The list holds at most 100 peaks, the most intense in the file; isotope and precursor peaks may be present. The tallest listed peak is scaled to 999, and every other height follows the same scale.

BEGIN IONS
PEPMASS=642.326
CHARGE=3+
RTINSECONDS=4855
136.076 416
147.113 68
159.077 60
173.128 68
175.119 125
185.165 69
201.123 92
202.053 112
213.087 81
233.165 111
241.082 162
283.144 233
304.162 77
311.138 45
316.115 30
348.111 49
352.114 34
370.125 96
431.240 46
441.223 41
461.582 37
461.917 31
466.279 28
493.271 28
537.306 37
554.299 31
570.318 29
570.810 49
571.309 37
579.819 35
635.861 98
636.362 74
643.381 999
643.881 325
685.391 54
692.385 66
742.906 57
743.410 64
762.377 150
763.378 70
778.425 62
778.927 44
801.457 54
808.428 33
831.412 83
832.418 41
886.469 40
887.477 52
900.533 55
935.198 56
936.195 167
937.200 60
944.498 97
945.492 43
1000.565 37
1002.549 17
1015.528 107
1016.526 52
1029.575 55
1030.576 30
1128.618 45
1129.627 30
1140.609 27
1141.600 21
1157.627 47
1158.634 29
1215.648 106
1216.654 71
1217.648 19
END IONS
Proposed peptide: (pyro)-QEEADVIQEVLEKHFK
Assignment confidence: 0.99
Mods: cyclisation to pyroglutamate on the N-terminus
Molecular formula: C86H133N21O29
Monoisotopic mass: 1923.9578 Da
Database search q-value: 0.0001
Organism: Mus musculus
Measured neutral mass: 1923.956 Da
Residues whose order the peaks leave open: Q1-E2, L11-K13, H14-F15
Peak labels:
m/z 241.082: b2
m/z 635.861: y10 2+
m/z 370.125: b3
m/z 213.087: a2
m/z 636.362: y10 2+ 13C
m/z 147.113: y1
m/z 743.410: y12 2+ 13C
m/z 778.425: y13 2+
m/z 742.906: y12 2+
m/z 1029.575: y8
m/z 900.533: y7
m/z 801.457: y6
m/z 685.391: y11 2+
m/z 570.810: y9-NH3 2+
m/z 1157.627: y9
m/z 431.240: y3
m/z 778.927: y13 2+ 13C
m/z 571.309: y9-NH3 2+ 13C
m/z 352.114: b3-H2O
m/z 1030.576: y8 13C
m/z 316.115: EAD internal
m/z 570.318: y9-H2O 2+
m/z 1158.634: y9 13C
m/z 1140.609: y9-NH3

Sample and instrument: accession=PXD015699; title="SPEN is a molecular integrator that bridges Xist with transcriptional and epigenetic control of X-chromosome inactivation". Source species: Mus musculus. Experimental condition: material: nuclear extract; extract: GFP-trap immunoprecipitate. The protein sample was treated with trypsin for digestion. Instrument: Q Exactive HF-X; fragmentation: HCD.